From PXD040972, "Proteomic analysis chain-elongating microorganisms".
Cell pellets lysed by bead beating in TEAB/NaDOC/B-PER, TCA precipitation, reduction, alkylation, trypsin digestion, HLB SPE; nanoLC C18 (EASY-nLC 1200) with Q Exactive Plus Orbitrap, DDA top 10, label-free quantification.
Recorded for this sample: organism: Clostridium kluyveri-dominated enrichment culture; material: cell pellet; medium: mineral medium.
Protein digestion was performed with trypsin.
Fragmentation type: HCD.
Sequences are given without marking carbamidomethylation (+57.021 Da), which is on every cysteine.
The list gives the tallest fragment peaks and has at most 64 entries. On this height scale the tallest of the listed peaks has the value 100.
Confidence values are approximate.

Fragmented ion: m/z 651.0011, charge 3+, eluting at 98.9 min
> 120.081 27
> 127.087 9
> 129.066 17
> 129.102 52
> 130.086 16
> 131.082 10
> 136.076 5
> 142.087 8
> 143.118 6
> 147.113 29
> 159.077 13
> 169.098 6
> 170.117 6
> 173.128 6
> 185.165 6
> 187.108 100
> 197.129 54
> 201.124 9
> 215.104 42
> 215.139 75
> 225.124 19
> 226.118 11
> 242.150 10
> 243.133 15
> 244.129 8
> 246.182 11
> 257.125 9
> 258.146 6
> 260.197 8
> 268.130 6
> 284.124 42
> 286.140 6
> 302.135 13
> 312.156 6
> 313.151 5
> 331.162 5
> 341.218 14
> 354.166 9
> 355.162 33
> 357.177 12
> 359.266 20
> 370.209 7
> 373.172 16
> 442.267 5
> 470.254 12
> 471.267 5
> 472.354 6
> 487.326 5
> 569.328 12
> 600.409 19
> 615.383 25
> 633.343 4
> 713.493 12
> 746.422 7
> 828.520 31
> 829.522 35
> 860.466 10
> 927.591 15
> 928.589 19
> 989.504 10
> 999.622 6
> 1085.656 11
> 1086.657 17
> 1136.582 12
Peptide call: EIELSDKFENMGAQLVK
Confidence: high, 99%
Could also be: none close
Mods: none; Mass error: +2.4 ppm; Precursor neutral mass: 1949.981 Da
Peak labels:
y1 +K	147.113
y2 +V	246.182
y3 +L	359.266
y4 +Q	487.326
y6 +GA	615.383
y7 +M	746.422
y8 +N	860.466
y9 +E	989.504
y10 +F	1136.582
b2 +EI	243.133
y1-H2O	129.102
y1-NH3	130.086
b2-H2O	225.124
b3-H2O	354.166
a2	215.139
int(GAQ)	257.125
int(SDK-H2O)	313.151
int(SDK)	331.162
int(QLV)	341.218
int(GAQL)	370.209
immonium F	120.081
Likely co-fragmented peptide: DVSAVDLGAIVIK [z=2] - b2 215.104, y2 260.197, b3 302.135, b4 373.172, y4 472.354, y6 600.409, y7 713.493, y8 828.520, y9 927.591, y11 1085.656